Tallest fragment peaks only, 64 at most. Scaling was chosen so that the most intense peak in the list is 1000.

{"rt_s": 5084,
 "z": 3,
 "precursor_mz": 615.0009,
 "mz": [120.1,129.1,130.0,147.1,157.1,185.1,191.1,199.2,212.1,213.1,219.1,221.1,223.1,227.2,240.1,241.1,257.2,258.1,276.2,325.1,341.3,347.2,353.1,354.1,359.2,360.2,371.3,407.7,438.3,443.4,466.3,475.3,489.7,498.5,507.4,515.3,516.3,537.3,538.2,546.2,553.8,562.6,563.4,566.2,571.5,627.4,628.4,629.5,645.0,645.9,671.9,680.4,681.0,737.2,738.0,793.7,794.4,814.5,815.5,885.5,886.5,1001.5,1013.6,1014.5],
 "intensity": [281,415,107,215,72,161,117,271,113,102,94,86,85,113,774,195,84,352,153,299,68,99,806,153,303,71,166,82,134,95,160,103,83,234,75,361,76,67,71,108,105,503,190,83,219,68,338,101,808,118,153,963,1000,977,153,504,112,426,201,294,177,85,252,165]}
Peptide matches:
1. EQLIAFQQAWLRPDK (confidence 99%)
Chemical formula: C85H131N23O23
Calculated monoisotopic mass: 1841.9788 Da
Error: +1.1 ppm
Explained intensity: 59%
Protein: Insulinase family protein (N4G62_16445, A0ABU5LUK2)
Residues: 678-692
Observed mass: 1841.981 Da
Order taken from the database: E1-Q2, P13-D14
Annotation:
120.1,immonium F
129.1,y1-H2O
147.1,y1
240.1,b2-H2O
258.1,b2
341.3,y3-H2O
359.2,y3
360.2,y3 isotope
371.3,b3
407.7,y6²⁺
443.4,y7²⁺
466.3,b4-H2O
507.4,y8²⁺
515.3,y4
516.3,y4 isotope
537.3,b5-H2O
538.2,b5-NH3
571.5,y9²⁺
628.4,y5
629.5,y5 isotope
645.0,y10²⁺
680.4,y11²⁺
737.2,y12²⁺
793.7,y13²⁺
814.5,y6
815.5,y6 isotope
885.5,y7
886.5,y7 isotope
1013.6,y8
1014.5,y8 isotope

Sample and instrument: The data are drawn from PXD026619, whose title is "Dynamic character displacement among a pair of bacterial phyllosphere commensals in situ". The study covers Rhizobium sp. Leaf68 and Sphingomonas sp. Leaf257. Digestion: trypsin. Tandem mass spectra were obtained on Orbitrap Fusion by means of HCD fragmentation. MS2 resolution: low (0.5 m/z tolerance).